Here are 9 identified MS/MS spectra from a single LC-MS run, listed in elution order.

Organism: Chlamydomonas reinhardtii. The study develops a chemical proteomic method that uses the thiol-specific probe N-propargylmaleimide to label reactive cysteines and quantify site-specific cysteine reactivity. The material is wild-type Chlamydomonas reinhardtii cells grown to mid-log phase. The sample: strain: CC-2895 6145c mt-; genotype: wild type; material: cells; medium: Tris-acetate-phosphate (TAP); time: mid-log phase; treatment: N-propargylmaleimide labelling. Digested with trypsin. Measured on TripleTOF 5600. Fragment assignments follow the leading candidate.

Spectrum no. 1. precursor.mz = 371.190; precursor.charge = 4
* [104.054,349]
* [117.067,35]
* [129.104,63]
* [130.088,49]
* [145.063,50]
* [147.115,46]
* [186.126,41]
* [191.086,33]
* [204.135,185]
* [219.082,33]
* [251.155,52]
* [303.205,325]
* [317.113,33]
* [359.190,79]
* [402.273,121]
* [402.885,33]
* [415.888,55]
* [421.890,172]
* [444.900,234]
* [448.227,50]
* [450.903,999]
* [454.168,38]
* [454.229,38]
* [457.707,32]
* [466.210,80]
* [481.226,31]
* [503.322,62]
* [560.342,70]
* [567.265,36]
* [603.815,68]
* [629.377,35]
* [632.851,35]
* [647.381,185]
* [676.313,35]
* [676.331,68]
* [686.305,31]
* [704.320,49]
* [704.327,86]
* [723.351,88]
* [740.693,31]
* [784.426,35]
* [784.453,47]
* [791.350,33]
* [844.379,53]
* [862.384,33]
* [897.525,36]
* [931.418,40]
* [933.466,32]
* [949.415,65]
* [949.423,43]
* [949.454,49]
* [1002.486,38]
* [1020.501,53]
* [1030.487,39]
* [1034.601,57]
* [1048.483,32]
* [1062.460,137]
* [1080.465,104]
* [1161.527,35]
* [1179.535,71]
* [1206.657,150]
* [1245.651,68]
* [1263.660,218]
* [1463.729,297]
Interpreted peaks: {"450.903": "y14+++", "104.054": "imm. M", "303.205": "y3", "1263.660": "y13", "647.381": "y7", "204.135": "y2", "421.890": "y13+++", "1206.657": "y12", "1062.460": "b11-H2O", "402.273": "y4", "1080.465": "b11", "1179.535": "b12", "560.342": "y6", "603.815": "y12++", "1245.651": "y13-H2O", "129.104": "y1-H2O", "503.322": "y5", "1034.601": "y10", "251.155": "internal HL", "145.063": "internal SG", "130.088": "y1-NH3", "147.115": "y1", "186.126": "y2-H2O", "897.525": "y9", "629.377": "y7-H2O", "1161.527": "b12-H2O", "117.067": "internal SG-CO", "784.426": "y8", "191.086": "a2", "219.082": "b2", "317.113": "internal SGGD", "402.885": "y12+++"}
Best candidate: MSGGDHLHSGTVVGK
Posterior probability: 99%

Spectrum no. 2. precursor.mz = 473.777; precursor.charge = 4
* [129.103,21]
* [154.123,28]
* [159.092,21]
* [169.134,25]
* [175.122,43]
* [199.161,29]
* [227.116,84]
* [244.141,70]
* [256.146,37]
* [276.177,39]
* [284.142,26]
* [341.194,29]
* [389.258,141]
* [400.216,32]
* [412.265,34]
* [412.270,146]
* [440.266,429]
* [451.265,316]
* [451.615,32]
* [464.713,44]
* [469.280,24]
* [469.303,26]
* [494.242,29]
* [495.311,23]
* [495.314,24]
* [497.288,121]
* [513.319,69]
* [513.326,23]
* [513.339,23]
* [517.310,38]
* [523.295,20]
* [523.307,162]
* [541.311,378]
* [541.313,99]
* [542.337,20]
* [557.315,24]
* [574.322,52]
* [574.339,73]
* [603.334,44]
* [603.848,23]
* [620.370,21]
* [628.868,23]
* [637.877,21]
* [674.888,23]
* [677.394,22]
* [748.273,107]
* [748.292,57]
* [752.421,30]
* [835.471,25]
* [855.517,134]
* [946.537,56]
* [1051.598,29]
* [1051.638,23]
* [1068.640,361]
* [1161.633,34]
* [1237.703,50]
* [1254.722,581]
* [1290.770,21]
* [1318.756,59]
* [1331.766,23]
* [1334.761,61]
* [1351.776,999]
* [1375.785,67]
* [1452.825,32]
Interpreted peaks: {"1351.776": "y12", "1254.722": "y11", "440.266": "b4", "541.311": "b5", "1068.640": "y10", "451.265": "y12+++", "412.270": "a4", "389.258": "y3", "855.517": "y8", "227.116": "b2-NH3", "244.141": "b2", "513.319": "a5", "1375.785": "b13", "1334.761": "y12-NH3", "1318.756": "b12", "574.322": "y5", "1237.703": "y11-NH3", "603.334": "b11++", "175.122": "y1", "517.310": "y4", "256.146": "internal PW-CO", "400.216": "internal WGR", "1452.825": "y13", "752.421": "b14++", "1051.598": "y10-NH3", "341.194": "b3", "284.142": "internal PW", "469.280": "precursor-H2O++++", "557.315": "y5-NH3", "159.092": "imm. W", "620.370": "b6-H2O", "523.295": "b5-H2O"}
Best candidate: SRPVTPWGRPALGQLTR
Posterior probability: 99%

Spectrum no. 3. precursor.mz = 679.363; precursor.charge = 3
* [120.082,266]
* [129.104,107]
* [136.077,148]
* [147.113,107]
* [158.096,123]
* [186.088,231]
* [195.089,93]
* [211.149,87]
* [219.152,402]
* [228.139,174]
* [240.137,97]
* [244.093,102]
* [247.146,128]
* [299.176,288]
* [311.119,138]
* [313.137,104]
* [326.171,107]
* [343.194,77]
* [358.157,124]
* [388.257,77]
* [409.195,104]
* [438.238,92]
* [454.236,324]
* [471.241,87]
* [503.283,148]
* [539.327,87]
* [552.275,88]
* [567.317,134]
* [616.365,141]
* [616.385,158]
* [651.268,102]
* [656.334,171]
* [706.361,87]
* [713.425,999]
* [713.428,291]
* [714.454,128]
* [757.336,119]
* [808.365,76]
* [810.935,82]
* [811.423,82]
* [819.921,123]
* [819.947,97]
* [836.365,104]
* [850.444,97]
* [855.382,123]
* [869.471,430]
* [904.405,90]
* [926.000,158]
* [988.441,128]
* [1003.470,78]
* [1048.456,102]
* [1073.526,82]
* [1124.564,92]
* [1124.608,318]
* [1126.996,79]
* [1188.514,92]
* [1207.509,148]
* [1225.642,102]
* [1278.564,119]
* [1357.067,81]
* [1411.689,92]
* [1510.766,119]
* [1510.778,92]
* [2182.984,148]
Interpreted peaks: {"1124.608": "y8", "299.176": "b3", "120.082": "imm. F", "186.088": "b2", "926.000": "y15++", "136.077": "imm. Y", "819.921": "y13++", "1510.766": "y12", "129.104": "y1-H2O", "147.113": "y1", "1225.642": "y9", "438.238": "y3", "1411.689": "y11", "706.361": "y11++", "811.423": "b8"}
Best candidate: NAIVQVDATPFKQWYQK
Posterior probability: 99%

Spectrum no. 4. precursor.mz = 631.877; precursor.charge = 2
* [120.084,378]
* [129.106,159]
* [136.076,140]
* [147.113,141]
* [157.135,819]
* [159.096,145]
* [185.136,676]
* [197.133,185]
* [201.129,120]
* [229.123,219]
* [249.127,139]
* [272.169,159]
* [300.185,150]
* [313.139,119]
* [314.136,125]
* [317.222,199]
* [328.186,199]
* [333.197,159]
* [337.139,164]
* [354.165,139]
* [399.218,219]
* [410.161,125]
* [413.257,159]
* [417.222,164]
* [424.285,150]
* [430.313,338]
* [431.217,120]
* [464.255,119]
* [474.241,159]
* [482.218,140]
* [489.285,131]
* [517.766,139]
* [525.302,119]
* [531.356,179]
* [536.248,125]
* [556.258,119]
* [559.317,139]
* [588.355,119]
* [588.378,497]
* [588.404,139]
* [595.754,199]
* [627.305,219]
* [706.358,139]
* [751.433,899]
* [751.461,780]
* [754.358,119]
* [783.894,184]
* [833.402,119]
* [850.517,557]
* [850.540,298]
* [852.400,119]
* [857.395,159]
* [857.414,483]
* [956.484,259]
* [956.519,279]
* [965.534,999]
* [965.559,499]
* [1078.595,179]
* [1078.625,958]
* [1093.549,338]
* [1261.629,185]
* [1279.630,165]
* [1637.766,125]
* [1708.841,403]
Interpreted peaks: {"965.534": "y9", "1078.625": "y10", "751.433": "y7", "157.135": "a2", "850.517": "y8", "588.378": "y6", "430.313": "y4", "317.222": "y3", "531.356": "y5", "147.113": "y1", "136.076": "imm. Y"}
Best candidate: ALLDVYGTLGIK
Posterior probability: 99%

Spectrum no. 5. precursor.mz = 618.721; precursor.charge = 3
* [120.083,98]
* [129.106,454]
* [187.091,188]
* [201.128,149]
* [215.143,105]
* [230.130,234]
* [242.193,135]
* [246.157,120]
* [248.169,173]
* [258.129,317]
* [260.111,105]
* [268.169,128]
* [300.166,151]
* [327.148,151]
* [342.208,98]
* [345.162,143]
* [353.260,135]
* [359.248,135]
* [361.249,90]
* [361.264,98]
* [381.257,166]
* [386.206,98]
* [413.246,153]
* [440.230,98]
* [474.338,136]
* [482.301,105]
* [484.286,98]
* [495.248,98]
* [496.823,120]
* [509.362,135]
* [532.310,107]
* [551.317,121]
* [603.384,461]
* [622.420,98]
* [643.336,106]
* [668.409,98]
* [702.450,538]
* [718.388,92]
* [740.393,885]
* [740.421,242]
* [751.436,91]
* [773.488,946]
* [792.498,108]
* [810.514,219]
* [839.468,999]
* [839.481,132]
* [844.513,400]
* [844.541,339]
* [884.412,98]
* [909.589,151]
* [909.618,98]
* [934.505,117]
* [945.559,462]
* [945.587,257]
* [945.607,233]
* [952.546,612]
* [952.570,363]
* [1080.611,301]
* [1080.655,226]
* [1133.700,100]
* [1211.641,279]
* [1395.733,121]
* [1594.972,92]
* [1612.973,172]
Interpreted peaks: {"773.488": "y7", "702.450": "y6", "945.559": "y9", "603.384": "y5", "844.513": "y8", "810.514": "b8", "248.169": "y2", "1612.973": "y16", "381.257": "internal PLGL", "413.246": "internal AVEL", "909.589": "b9", "474.338": "y4", "242.193": "b2", "268.169": "internal PLG", "496.823": "b10-H2O++", "792.498": "b8-H2O", "482.301": "internal PLGLT", "342.208": "internal VEL", "1594.972": "y16-H2O", "361.249": "y3"}
Best candidate: IKPLGLTSVTAAVELITK
Posterior probability: 99%

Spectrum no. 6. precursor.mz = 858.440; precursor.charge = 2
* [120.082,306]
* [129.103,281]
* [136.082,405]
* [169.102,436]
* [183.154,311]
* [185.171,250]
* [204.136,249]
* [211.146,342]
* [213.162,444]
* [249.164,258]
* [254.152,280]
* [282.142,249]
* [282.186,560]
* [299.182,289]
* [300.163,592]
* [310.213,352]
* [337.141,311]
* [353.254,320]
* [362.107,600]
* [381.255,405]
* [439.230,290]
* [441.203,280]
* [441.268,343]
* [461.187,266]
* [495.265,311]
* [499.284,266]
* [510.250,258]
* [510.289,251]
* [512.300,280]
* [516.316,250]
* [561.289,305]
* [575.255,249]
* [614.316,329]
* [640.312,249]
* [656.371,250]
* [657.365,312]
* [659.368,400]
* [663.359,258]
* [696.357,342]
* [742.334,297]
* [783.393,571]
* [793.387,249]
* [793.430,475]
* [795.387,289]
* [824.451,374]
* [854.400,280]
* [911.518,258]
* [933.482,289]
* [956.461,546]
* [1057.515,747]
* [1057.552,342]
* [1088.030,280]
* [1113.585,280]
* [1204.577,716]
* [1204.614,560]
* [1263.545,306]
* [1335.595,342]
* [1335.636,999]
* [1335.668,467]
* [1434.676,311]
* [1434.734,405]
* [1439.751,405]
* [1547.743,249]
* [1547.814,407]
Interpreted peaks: {"1335.636": "y10", "1057.515": "y8", "1204.577": "y9", "282.186": "b3", "956.461": "y7", "1547.814": "y12", "381.255": "b4", "659.368": "b6", "310.213": "internal PLV", "353.254": "a4", "1434.676": "y11", "120.082": "imm. F", "512.300": "b5", "575.255": "internal FTYY", "793.387": "y6"}
Best candidate: APLVMFTYYNPIMR
Posterior probability: 90%

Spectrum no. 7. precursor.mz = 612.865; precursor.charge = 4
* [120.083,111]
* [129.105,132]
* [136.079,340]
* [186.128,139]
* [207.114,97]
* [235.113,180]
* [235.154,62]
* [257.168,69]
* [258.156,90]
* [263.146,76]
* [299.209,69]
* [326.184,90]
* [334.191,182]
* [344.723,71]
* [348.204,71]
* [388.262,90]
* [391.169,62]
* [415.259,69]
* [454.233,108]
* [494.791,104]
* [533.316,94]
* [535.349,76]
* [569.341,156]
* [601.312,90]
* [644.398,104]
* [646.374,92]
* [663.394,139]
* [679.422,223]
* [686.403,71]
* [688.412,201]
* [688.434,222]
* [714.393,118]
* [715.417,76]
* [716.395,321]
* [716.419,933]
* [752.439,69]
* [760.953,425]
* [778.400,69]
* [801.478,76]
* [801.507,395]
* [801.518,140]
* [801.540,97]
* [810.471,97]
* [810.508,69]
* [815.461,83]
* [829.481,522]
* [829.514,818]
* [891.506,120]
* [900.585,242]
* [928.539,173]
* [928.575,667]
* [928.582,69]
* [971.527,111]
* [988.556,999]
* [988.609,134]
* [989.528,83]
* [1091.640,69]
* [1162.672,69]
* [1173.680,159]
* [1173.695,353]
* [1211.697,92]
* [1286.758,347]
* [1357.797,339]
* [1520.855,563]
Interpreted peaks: {"988.556": "y8", "716.419": "b6", "928.575": "b8", "1520.855": "y13", "829.481": "b7", "801.507": "a7", "1286.758": "y11", "136.079": "imm. Y", "1357.797": "y12", "1173.680": "y10", "569.341": "b5", "663.394": "y5", "129.105": "y1-H2O", "891.506": "y7", "714.393": "internal PLDQFL", "971.527": "y8-NH3", "120.083": "imm. F", "454.233": "internal PLDQ", "494.791": "y8++", "810.471": "y14++", "646.374": "y17+++", "388.262": "y3", "801.478": "y14-H2O++", "299.209": "internal LGK", "415.259": "b7++", "778.400": "y6", "1091.640": "b9", "1162.672": "b10"}
Best candidate: LREIGFIVYALGKPLDQFLQK
Posterior probability: 99%

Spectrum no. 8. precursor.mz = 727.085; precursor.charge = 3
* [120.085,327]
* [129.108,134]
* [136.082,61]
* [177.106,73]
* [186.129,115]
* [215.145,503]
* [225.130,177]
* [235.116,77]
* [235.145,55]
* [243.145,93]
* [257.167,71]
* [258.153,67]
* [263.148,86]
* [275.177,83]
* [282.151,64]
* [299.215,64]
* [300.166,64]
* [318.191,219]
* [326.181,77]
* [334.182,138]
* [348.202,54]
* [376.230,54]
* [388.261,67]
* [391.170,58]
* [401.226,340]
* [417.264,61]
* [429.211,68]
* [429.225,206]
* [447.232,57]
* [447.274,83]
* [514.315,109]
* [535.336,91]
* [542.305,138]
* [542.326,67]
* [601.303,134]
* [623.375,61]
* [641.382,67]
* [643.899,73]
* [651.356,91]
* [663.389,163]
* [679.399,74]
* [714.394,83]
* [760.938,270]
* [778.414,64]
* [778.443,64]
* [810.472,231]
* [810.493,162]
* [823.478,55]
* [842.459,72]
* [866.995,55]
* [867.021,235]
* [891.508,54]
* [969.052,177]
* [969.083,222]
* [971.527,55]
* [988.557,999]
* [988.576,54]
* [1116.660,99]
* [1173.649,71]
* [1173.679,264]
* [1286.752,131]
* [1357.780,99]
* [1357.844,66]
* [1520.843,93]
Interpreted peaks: {"988.557": "y8", "215.145": "a2", "760.938": "y13++", "1173.679": "b11-H2O", "810.472": "y14++", "969.052": "y17++", "663.389": "y5", "542.305": "b5-H2O", "601.303": "internal PLDQF", "1286.752": "y11", "1116.660": "y9", "1357.780": "y12", "1520.843": "y13", "535.336": "y4", "275.177": "y2", "679.399": "y12++", "1173.649": "y10", "429.211": "b4-H2O", "388.261": "y3", "641.382": "b6-H2O", "282.151": "b3-H2O", "778.414": "y6", "447.232": "b4", "971.527": "y8-NH3", "866.995": "y15++", "891.508": "y7"}
Best candidate: EIGFIVYALGKPLDQFLQK
Posterior probability: 99%

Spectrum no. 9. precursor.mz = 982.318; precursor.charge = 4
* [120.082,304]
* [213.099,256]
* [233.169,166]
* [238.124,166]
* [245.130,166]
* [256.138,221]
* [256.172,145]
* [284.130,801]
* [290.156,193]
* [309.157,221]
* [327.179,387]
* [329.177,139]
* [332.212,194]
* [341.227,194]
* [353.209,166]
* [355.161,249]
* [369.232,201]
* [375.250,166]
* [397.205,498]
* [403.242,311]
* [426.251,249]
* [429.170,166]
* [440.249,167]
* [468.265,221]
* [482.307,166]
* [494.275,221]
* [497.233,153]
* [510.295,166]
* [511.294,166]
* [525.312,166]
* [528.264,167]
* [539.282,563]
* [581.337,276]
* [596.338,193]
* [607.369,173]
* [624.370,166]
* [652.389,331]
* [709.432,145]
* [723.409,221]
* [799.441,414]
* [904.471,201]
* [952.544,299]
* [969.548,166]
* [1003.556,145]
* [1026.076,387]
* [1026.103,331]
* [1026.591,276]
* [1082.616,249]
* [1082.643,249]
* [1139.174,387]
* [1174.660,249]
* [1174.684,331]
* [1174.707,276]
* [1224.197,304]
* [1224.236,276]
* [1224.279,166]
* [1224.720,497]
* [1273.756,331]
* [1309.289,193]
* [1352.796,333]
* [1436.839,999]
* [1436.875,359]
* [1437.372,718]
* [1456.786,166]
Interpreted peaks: {"1436.839": "y27++", "539.282": "b6", "1026.076": "y18++", "1139.174": "y20++", "1352.796": "y25++", "1174.684": "y21++", "1273.756": "y23++", "120.082": "imm. F", "1224.197": "y22++", "952.544": "y17++", "581.337": "internal PDALIA", "355.161": "b4", "1082.616": "y19++", "723.409": "b8", "904.471": "y9", "1309.289": "y24++", "510.295": "internal PDALI", "511.294": "a6", "1456.786": "y13-NH3", "1003.556": "y10"}
Best candidate: AAPDALIAAFIPASAVVAILFAVFLWKRVAAIQMTGGR
Posterior probability: 90%